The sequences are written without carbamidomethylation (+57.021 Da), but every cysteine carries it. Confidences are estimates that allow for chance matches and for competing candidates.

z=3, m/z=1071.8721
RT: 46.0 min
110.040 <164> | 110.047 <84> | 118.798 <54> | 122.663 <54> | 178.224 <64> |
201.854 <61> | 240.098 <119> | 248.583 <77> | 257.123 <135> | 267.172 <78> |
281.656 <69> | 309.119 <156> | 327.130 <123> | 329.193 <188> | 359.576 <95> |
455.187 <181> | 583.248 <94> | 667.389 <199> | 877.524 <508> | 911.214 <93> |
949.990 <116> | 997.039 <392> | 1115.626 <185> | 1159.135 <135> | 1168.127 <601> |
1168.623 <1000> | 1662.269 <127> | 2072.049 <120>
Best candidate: QSQQQYDPSTGPPVQNAASLHTPLPQLPGR isolated at M+1
Confidence in the match: toss-up
Lower-ranked matches: Q[Deamidated]SQQQYDPSTGPPVQNAASLHTPLPQLPGR [long shot]
Fragment ions for the first candidate:
y23 2+ isotope	1168.623
y23 2+	1168.127
y8	877.524
y19 2+	997.039
y6	667.389
y3	329.193
y10	1115.626
b4-NH3	455.187
internal QQ	257.123
y23-H2O 2+	1159.135
b3-NH3	327.130
b5-NH3	583.248

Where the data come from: Sample species: Homo sapiens. Protein digestion was performed with trypsin. Fragmentation: HCD.